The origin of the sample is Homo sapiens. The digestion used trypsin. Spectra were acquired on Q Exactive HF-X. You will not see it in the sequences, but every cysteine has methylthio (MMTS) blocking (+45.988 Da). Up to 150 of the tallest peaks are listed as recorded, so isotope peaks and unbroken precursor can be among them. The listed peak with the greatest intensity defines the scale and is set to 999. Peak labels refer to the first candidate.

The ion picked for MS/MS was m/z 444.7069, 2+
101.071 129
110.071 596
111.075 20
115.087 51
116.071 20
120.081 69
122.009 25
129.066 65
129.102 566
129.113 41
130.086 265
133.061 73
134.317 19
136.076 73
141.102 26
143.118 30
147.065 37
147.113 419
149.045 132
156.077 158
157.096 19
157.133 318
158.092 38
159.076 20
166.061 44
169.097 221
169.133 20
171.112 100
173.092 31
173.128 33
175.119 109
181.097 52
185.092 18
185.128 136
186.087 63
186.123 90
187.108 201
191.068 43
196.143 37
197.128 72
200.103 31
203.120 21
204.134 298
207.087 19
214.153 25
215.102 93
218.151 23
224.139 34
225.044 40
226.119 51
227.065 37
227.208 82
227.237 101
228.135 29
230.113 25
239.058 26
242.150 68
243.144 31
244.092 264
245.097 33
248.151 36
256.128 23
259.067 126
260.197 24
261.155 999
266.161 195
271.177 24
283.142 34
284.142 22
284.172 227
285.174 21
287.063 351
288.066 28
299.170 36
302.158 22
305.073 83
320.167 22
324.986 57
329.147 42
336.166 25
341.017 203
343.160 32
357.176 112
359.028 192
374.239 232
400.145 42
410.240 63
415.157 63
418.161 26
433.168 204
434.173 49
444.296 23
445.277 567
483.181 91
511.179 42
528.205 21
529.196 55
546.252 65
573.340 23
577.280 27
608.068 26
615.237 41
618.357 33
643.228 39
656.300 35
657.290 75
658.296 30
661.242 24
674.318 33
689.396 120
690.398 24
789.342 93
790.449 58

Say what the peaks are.
immonium Q	101.071
immonium H	110.071
immonium H 13C	111.075
y1-18	129.102
y1-17	130.086
y1	147.113
a2	187.108
b2	215.102
y2-18	266.161
y2	284.172
y2 13C	285.174
y5-17^2+	329.147
b3	343.160
int(DQI)	357.176
int(ICH)	400.145
y3-18	415.157
y3	433.168
y3 13C	434.173
int(QICH)	528.205
y4	546.252
y5-17	657.290
y5-17 13C	658.296
y5	674.318
y6	789.342

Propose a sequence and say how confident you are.
VDQICHK (99%)

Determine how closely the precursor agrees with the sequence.
m/z (calc) = 444.7069; error = -0.1 ppm.

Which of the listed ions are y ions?
y1, y2, y3, y4, y5 and y6.